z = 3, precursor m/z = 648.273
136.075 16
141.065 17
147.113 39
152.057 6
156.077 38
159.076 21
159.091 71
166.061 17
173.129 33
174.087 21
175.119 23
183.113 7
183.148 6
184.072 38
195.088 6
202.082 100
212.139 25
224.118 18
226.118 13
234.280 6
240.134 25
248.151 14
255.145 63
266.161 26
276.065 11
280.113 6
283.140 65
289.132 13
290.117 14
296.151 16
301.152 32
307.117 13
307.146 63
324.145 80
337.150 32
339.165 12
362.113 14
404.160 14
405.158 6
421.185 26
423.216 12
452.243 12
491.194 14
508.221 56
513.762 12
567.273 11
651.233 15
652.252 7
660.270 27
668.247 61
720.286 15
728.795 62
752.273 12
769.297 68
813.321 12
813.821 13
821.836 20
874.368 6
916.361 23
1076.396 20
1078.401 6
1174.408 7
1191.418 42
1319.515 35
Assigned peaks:
147.11: y1
159.09: W immonium
174.09: a2
184.07: b2-H2O
202.08: b2
266.16: internal HK
276.07: internal DC[Carbamidomethyl]
283.14: b3-H2O
289.13: y2-H2O
290.12: y2-NH3
296.15: internal WH-CO
301.15: b3
307.15: y2
324.15: internal WH
362.11: internal C[Carbamidomethyl]SN
404.16: y3-NH3
421.19: y3
423.22: internal VWH
452.24: internal WHK
491.19: y4-NH3
508.22: y4
651.23: y5-NH3
660.27: y10 2+
668.25: y5
720.29: y11-NH3 2+
728.80: y11 2+
752.27: y6-NH3
769.30: y6
813.32: y12-NH3 2+
813.82: y12-NH3 2+ isotope
821.84: y12 2+
916.36: y7
1076.40: y8
1174.41: y9-NH3
1191.42: y9
1319.52: y10
Candidate peptides:
1. [Carbamyl]-GTVWHKDC[Carbamidomethyl]FTC[Carbamidomethyl]SNC[Carbamidomethyl]K	99%
Calculated mass: 1941.7920 Da | Bonds covered: 13 of 14 | From protein: Four and a half LIM domains protein 1 (FHL1, Q13642) | Location: 119-133 | Measured neutral mass: 1941.797 Da | Residues the ladder does not order: G1-T2

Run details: Species of origin: Homo sapiens. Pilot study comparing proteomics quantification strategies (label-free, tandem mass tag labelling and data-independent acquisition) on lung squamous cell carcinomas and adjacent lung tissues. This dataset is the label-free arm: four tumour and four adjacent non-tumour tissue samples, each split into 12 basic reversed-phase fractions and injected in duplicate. Recorded for this sample: material: lung tissue; clinical group: adjacent non-tumor lung; method: label-free LC-MS/MS, Q Exactive, basic reversed-phase fractionation; fraction: bRPLC fraction 05. Proteolysis was carried out with trypsin. Fragmentation mode: HCD.